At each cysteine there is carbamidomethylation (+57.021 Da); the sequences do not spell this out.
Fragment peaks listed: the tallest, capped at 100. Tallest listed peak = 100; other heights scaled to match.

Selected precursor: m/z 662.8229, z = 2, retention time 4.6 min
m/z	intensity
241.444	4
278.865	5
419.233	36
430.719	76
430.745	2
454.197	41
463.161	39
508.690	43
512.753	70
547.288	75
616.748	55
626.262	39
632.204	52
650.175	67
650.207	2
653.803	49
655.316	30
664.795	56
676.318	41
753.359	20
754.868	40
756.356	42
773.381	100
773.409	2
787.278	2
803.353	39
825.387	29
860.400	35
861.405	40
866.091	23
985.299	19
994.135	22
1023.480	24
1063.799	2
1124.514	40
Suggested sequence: SITYSPEQGSQK (near certain)
Mods: none | Formula: C56H89N15O22 | Precursor error: +0.4 ppm | Intensity explained: 28% | Measured neutral mass: 1323.631 Da | Residues the ladder does not order: S1-I2, Q8-K12
Peak identities:
y5	547.288
y6	676.318
y7	773.381
y8	860.400
y9	1023.480
y10	1124.514
y7-NH3	756.356

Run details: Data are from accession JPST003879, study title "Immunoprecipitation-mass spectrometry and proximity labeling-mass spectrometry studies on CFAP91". The analysed material came from Mus musculus. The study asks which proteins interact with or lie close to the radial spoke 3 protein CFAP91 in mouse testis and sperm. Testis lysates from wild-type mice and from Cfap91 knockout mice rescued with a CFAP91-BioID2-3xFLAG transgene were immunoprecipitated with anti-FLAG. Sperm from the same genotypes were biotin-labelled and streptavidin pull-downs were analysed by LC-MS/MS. Conditions of this sample: method: nanoLC-MS/MS, timsTOF Pro. Cleavage enzyme: trypsin.